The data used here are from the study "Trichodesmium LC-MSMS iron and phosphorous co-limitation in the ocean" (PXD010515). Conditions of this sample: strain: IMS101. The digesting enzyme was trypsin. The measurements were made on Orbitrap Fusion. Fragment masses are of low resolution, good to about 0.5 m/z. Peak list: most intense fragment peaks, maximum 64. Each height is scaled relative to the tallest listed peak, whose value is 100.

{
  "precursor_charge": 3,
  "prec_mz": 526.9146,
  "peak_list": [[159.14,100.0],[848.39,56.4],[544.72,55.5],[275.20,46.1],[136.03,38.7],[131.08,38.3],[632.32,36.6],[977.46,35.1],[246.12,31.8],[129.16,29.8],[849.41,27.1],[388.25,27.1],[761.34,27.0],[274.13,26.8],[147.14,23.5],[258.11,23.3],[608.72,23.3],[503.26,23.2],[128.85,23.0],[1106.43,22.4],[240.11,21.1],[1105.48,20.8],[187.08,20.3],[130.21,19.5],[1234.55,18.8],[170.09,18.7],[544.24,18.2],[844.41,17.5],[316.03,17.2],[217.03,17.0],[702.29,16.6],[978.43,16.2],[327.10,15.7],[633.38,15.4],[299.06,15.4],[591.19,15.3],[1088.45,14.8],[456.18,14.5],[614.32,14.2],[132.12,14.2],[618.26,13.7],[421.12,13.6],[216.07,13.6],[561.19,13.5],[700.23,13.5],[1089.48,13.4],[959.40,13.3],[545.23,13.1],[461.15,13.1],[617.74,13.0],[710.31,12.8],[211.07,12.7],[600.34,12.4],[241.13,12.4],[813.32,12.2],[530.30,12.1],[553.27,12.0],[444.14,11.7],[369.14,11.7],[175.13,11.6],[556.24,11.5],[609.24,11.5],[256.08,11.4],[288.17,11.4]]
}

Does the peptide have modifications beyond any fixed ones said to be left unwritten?
No.

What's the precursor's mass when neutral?
Taking the proton mass 1.00728 off the m/z and then multiplying by 3 gives 1577.722 Da.

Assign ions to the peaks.
147.14: y1 | 275.20: y2 | 388.25: y3 | 503.26: y4 | 632.32: y5 | 761.34: y6 | 848.39: y7 | 977.46: y8 | 1105.48: y9 | 553.27: y9(2+) | 1234.55: y10 | 618.26: y10(2+) | 258.11: y2-17 | 614.32: y5-18 | 959.40: y8-18 | 1088.45: y9-17 | 327.10: b3-18 | 456.18: b4-18 | 131.08: a2 | 159.14: Imm-W | 633.38: y5 iso1 | 849.41: y7 iso1 | 978.43: y8 iso1

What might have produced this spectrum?
ASWEQESEEDIKK
ID confidence: 99%
Alternatives: -

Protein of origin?
PBS lyase HEAT-like repeat (Tery_0978, Q117G5), residues 303 to 315.

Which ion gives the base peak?
m/z 159.14 represents Imm-W, namely the immonium ion of tryptophan.